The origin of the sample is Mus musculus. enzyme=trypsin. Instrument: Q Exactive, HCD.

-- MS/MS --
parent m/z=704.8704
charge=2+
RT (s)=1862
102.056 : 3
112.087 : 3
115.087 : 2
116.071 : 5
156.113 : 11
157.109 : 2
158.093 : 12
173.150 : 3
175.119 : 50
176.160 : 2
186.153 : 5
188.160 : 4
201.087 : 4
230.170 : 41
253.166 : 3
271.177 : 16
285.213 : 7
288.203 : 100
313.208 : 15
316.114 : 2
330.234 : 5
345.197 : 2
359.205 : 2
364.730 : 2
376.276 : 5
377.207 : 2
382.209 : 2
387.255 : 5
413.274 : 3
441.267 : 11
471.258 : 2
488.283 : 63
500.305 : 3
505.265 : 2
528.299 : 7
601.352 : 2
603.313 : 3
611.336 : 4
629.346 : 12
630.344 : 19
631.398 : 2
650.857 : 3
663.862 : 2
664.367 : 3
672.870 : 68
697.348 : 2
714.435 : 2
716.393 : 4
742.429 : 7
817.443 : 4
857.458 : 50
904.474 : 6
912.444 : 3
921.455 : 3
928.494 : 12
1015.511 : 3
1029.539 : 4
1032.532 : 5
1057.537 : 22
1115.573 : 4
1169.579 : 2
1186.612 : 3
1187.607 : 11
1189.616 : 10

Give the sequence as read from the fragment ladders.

Charge 2+ and m/z 704.8704 put the neutral mass of the precursor at 1407.726 Da.

In the y series, reading runs from the C-terminus and begins at water plus a proton (19.018):
y1 175.119: +156.101 = R
y2 288.203: +113.084 = L/I
y4 488.283: +200.080 = perhaps A + E (order unknown)
y5 603.313: +115.030 = D
y6 716.393: +113.080 = L/I
y7 817.443: +101.050 = T
y8 904.474: +87.031 = S
y9 1032.532: +128.058 = Q
Remainder from the last y ion to MH+: 376.20 = M(+15.99) with the terminal +229.16

The b ladder begins at 1.007 (a proton) and is read from the N-terminus:
b1 377.207: +376.200 = M(+15.99) with the terminal +229.16
b2 505.265: +128.058 = Q
b(n) 921.455: +416.190 = residues left unassigned

Putting the steps together: (tmt)-M(ox)QSTLD<200.080>LR. This is not a full sequence. Read L as L or I.

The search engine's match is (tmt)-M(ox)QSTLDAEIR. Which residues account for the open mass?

200.080 Da is AE, whose residues add up to 200.080.
The peptide's calculated mass is 1407.723 Da.

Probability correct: 0.99
Interpreted peaks:
175.12 → y1
288.20 → y2
488.28 → y4
603.31 → y5
716.39 → y6
817.44 → y7
904.47 → y8
1032.53 → y9
377.21 → b1
505.27 → b2
921.46 → b6
157.11 → y1-H2O
158.09 → y1-NH3
271.18 → y2-NH3
471.26 → y4-NH3
1015.51 → y9-NH3
441.27 → b2-CH4SO
528.30 → b3-CH4SO
629.35 → b4-CH4SO
742.43 → b5-CH4SO
857.46 → b6-CH4SO
928.49 → b7-CH4SO
1057.54 → b8-CH4SO
672.87 → parent-CH4SO++
201.09 → AE internal
316.11 → DAE internal
102.06 → immonium E
112.09 → immonium R-NH3
230.17 → cleaved tag